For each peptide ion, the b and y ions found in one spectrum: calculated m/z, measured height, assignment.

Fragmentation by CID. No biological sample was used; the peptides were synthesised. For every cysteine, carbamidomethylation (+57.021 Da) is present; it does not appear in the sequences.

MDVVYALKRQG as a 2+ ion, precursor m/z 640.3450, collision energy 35
204.0979 10 y2
247.0747 200 b2
301.1927 20 y5²⁺
336.7112 30 y6²⁺
346.1431 390 b3
360.1990 260 y3
418.2429 180 y7²⁺
445.2115 90 b4
467.7771 260 y8²⁺
488.2939 320 y4
517.3113 929 y9²⁺
538.7997 70 b9²⁺
574.8248 170 y10²⁺
601.3780 390 y5
602.8290 569 b10²⁺
608.2748 80 b5
672.4152 599 y6
679.3120 70 b6
792.3961 80 b7
835.4785 999 y7
920.4910 20 b8
934.5469 230 y8
1033.6152 40 y9
1076.5922 100 b9
1148.6422 20 y10

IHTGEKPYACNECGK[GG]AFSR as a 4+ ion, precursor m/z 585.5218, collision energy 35
222.7905 10 b6³⁺
251.1503 160 b2
262.1510 40 y2
313.8203 10 y7³⁺
333.6821 20 b6²⁺
352.1979 30 b3
361.7008 30 y5²⁺
390.2116 40 y6²⁺
409.2194 140 y3
463.7402 10 b8²⁺
467.5470 20 b12³⁺
470.2269 90 y7²⁺
471.8715 20 y11³⁺
480.2565 270 y4
499.2587 20 b9²⁺
520.8905 10 b13³⁺
526.2259 20 y12³⁺
534.7482 30 y8²⁺
538.2620 30 b5
558.5768 160 y13³⁺
601.2751 20 y14³⁺
620.6103 50 b15³⁺
636.2955 30 b11²⁺
644.2893 30 y15³⁺
663.2965 200 y16³⁺
666.3569 30 b6
671.7850 20 y10²⁺
693.3121 30 b17³⁺
696.9791 999 y17³⁺
700.8168 60 b12²⁺
707.3035 40 y11²⁺
722.3944 50 y5
742.6653 30 y18³⁺
763.4097 20 b7
779.4158 100 y6
780.8322 70 b13²⁺
788.8352 20 y12²⁺
809.3428 130 b14²⁺
837.3616 50 y13²⁺
939.4465 30 y7

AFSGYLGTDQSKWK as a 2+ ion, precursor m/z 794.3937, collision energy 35
306.1448 20 b3
333.1921 110 y2
363.1663 20 b4
461.2871 60 y3
475.2405 50 y8²⁺
526.2296 110 b5
531.7825 50 y9²⁺
548.3191 80 y4
613.3142 100 y10²⁺
628.3013 20 b12²⁺
639.3137 120 b6
641.8250 150 y11²⁺
676.3777 370 y5
685.3409 549 y12²⁺
696.3351 40 b7
721.3409 70 b13²⁺
758.8752 160 y13²⁺
892.4523 130 y7
912.4098 120 b9
949.4738 999 y8
1040.4684 30 b10
1062.5579 519 y9
1127.5004 30 b11
1225.6212 70 y10
1255.5953 120 b12
1282.6426 50 y11
1369.6747 120 y12
1441.6747 130 b13

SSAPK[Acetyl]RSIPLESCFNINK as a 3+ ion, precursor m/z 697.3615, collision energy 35
246.1084 20 b3
261.1557 60 y2
374.2398 40 y3
378.7036 10 b7²⁺
398.1945 10 y6²⁺
435.2456 310 b8²⁺
441.7105 30 y7²⁺
483.7720 60 b9²⁺
488.2827 80 y4
506.2318 40 y8²⁺
513.2667 20 b5
540.3140 120 b10²⁺
604.8353 240 b11²⁺
611.3002 999 y10²⁺
635.3511 140 y5
648.3513 100 b12²⁺
667.8423 40 y11²⁺
669.3679 110 b6
728.3666 60 b13²⁺
756.3999 50 b7
789.4089 50 y13²⁺
795.3818 100 y6
801.9009 50 b14²⁺
858.9223 100 b15²⁺
869.4839 869 b8
874.4616 30 y14²⁺
882.4138 260 y7
915.4644 270 b16²⁺
922.9880 969 y15²⁺
958.5065 260 y16²⁺
972.4858 190 b17²⁺
1011.4564 200 y8
1079.6207 40 b10
1124.5405 40 y9
1208.6633 20 b11
1221.5933 519 y10

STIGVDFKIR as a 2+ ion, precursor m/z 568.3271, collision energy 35
175.1190 30 y1
189.0870 30 b2
288.2030 60 y2
339.7003 20 y5²⁺
359.1925 60 b4
389.2345 50 y6²⁺
416.2980 60 y3
417.7452 330 y7²⁺
458.2609 30 b5
474.2873 999 y8²⁺
481.2713 20 b9²⁺
524.8111 120 y9²⁺
563.3664 90 y4
678.3933 599 y5
777.4617 190 y6
834.4832 779 y7
848.4512 10 b8
947.5673 170 y8
961.5353 60 b9

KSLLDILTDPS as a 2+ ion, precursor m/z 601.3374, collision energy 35
203.1026 350 y2
279.1683 20 b5²⁺
318.1296 150 y3
329.2183 20 b3
392.2524 10 b7²⁺
419.1772 90 y4
442.3024 140 b4
500.2897 60 b9²⁺
532.2613 290 y5
548.8160 200 b10²⁺
557.3293 350 b5
645.3454 80 y6
670.4134 340 b6
760.3723 70 y7
783.4974 290 b7
873.4564 40 y8
884.5452 310 b8
999.5721 999 b9
1073.5725 20 y10

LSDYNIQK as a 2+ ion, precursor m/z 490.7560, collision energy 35
147.1128 30 y1
201.1234 220 b2
275.1714 60 y2
316.1503 70 b3
388.2554 70 y3
390.6980 40 y6²⁺
434.2140 260 y7²⁺
479.2137 150 b4
502.2984 110 y4
593.2566 50 b5
665.3617 200 y5
706.3406 90 b6
780.3887 999 y6
834.3992 140 b7
867.4207 400 y7

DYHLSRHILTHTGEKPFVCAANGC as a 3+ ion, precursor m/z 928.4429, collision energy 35
350.1129 50 y3
416.1565 80 b3
421.1500 30 y4
455.2199 40 b7²⁺
492.1871 40 y5
511.7620 50 b8²⁺
529.2405 40 b4
562.2548 10 y10²⁺
568.3040 120 b9²⁺
616.2725 20 b5
618.8278 70 b10²⁺
626.7761 10 y11²⁺
652.2178 140 y6
655.2868 10 y12²⁺
687.3573 130 b11²⁺
705.8107 50 y13²⁺
737.8811 130 b12²⁺
751.2862 90 y7
766.3918 120 b13²⁺
772.3737 110 b6
774.3401 110 y14²⁺
824.8640 110 y15²⁺
830.9131 470 b14²⁺
881.4060 70 y16²⁺
894.9606 999 b15²⁺
898.3546 200 y8
909.4326 120 b7
943.4870 30 b16²⁺
995.4073 290 y9
1006.4775 40 y18²⁺
1017.0212 220 b17²⁺
1022.5167 190 b8
1066.5554 859 b18²⁺
1084.5281 30 y19²⁺
1123.5023 110 y10
1128.0441 80 y20²⁺
1135.6007 250 b9
1146.5708 300 b19²⁺
1182.0894 519 b20²⁺
1184.5861 50 y21²⁺
1217.6079 829 b21²⁺
1236.6484 110 b10
1252.5449 50 y11
1274.6293 310 b22²⁺
1303.1400 300 b23²⁺
1309.5664 120 y12
1373.7073 70 b11
1410.6140 100 y13
1474.7550 20 b12
1531.7765 20 b13
1547.6730 20 y14
1648.7206 20 y15
1660.8190 30 b14

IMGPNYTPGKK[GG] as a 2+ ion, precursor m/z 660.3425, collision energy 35
245.1318 30 b2
261.1557 250 y1
302.1533 30 b3
389.2507 50 y2
404.2216 40 y6²⁺
446.2722 50 y3
509.7694 240 y8²⁺
513.2490 30 b5
530.2682 100 b10²⁺
538.2802 819 y9²⁺
543.3250 999 y4
603.8004 300 y10²⁺
644.3726 400 y5
676.3123 70 b6
777.3600 200 b7
807.4359 110 y6
921.4789 30 y7
931.4342 40 b9
1018.5316 70 y8
1059.5292 200 b10
1075.5531 240 y9
1206.5936 10 y10

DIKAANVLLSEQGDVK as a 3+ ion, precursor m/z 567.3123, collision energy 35
214.6288 20 b4²⁺
229.1183 100 b2
246.1812 180 y2
250.1474 10 b5²⁺
273.6477 20 y5²⁺
307.1689 20 b6²⁺
338.1690 60 y6²⁺
356.7030 310 b7²⁺
357.2133 80 b3
361.2082 100 y3
381.6851 220 y7²⁺
413.2451 370 b8²⁺
418.2296 350 y4
428.2504 50 b4
438.2271 300 y8²⁺
469.7871 649 b9²⁺
494.7691 440 y9²⁺
499.2875 160 b5
513.3031 410 b10²⁺
544.3033 230 y10²⁺
546.2882 699 y5
577.8244 60 b11²⁺
601.3248 60 y11²⁺
613.3304 160 b6
636.8433 70 y12²⁺
641.8537 230 b12²⁺
670.3644 160 b13²⁺
672.3619 120 y13²⁺
675.3308 430 y6
712.3988 490 b7
727.8779 699 b14²⁺
762.3629 999 y7
777.4121 719 b15²⁺
792.9514 150 y15²⁺
825.4828 460 b8
875.4469 240 y8
938.5670 120 b9
988.5309 60 y9
1025.5990 30 b10

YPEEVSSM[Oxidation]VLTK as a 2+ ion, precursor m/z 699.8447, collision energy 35
261.1234 222 b2
361.2445 55 y3
390.1660 111 b3
460.3130 55 y4
519.2086 111 b4
569.7866 721 y10²⁺
607.3484 278 y5
618.2770 999 b5
781.4124 555 y7
792.3410 333 b7
880.4808 555 y8
1009.5234 278 y9
1038.4448 111 b9
1138.5660 888 y10
1151.5289 55 b10
1252.5765 55 b11

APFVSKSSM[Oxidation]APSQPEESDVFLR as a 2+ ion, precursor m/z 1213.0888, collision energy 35
415.2340 40 b4
435.2714 50 y3
502.2660 30 b5
534.3398 200 y4
630.3610 70 b6
649.3668 30 y5
717.3930 50 b7
736.3988 110 y6
804.4250 50 b8
865.4414 110 y7
951.4604 90 b9
962.4595 70 y17²⁺
994.4840 50 y8
995.9568 20 b19²⁺
1005.9755 100 y18²⁺
1022.4976 240 b10
1055.5096 120 y19²⁺
1091.5367 789 y9
1119.5503 30 b11
1129.0439 190 y20²⁺
1177.5703 50 y21²⁺
1306.6273 70 y11
1334.6409 280 b13
1403.6802 999 y12
1431.6937 10 b14
1474.7173 360 y13
1560.7363 50 b15
1621.7527 100 y14
1689.7788 90 b16
1708.7847 140 y15
1776.8109 10 b17
1795.8167 240 y16
1891.8379 120 b18
1923.9116 30 y17
1990.9062 50 b19

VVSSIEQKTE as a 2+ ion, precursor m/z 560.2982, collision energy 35
199.1441 162 b2
249.1081 108 y2
286.1761 81 b3
373.2082 27 b4
374.1978 54 y6²⁺
377.2031 135 y3
417.7138 27 y7²⁺
436.2478 81 b8²⁺
461.2298 324 y8²⁺
486.2922 378 b5
505.2617 189 y4
510.7640 135 y9²⁺
615.3348 108 b6
634.3043 513 y5
743.3934 108 b7
747.3883 162 y6
834.4203 216 y7
871.4883 243 b8
921.4524 999 y8
972.5360 405 b9